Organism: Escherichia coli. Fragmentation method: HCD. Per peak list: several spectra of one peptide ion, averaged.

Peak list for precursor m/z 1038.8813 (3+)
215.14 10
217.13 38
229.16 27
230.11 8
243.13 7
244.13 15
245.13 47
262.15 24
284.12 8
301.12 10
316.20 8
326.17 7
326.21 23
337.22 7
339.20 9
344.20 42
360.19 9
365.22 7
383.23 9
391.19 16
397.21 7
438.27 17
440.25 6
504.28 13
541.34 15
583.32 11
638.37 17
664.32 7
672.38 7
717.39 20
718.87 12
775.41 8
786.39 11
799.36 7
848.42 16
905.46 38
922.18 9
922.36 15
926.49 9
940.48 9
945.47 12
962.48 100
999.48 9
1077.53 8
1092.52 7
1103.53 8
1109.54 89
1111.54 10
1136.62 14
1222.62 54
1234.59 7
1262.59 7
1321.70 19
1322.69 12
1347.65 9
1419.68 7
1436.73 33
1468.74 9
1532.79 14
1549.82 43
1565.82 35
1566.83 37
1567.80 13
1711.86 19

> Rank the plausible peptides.
Q[-17.0265]KVVSIGDINVANDLPFVLFGGMNVLESR 99%

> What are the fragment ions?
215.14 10 int LE-CO
217.13 38 unknown
229.16 27 unknown
230.11 8 unknown
243.13 7 int LE
244.13 15 y4-NH3++
245.13 47 y2-NH3+
262.15 24 y2+
284.12 8 unknown
301.12 10 int AND
316.20 8 unknown
326.17 7 int DLP
326.21 23 unknown
337.22 7 unknown
339.20 9 b3+
344.20 42 int PFV
360.19 9 unknown
365.22 7 unknown
383.23 9 unknown
391.19 16 y3+
397.21 7 b8-NH3++
438.27 17 b4+
440.25 6 unknown
504.28 13 y4+
541.34 15 unknown
583.32 11 unknown
638.37 17 b6+
664.32 7 unknown
672.38 7 unknown
717.39 20 y6+
718.87 12 b14++
775.41 8 b15++
786.39 11 unknown
799.36 7 unknown
848.42 16 y7+
905.46 38 y8+
922.18 9 unknown
922.36 15 unknown
926.49 9 unknown
940.48 9 unknown
945.47 12 unknown
962.48 100 y9+
999.48 9 unknown
1077.53 8 unknown
1092.52 7 y10-NH3+
1103.53 8 unknown
1109.54 89 y10+
1111.54 10 unknown
1136.62 14 b11+
1222.62 54 y11+
1234.59 7 unknown
1262.59 7 unknown
1321.70 19 b13+
1322.69 12 b13+ isotope
1347.65 9 unknown
1419.68 7 b14-NH3+
1436.73 33 b14+
1468.74 9 y13+
1532.79 14 b15-NH3+
1549.82 43 b15+
1565.82 35 y14+
1566.83 37 y14+ isotope
1567.80 13 unknown
1711.86 19 unknown

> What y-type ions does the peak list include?
y2, y3, y4, y6, y7, y8, y9, y10, y11, y13 and y14.

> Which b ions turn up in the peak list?
b3, b4, b6, b11, b13, b14 and b15.

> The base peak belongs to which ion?
m/z 962.48 represents y9+, namely the last 9 residues (GGMNVLESR), charge 1+.

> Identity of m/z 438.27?
That peak, m/z 438.27, is b4+: the first 4 residues (QKVV), charge 1+.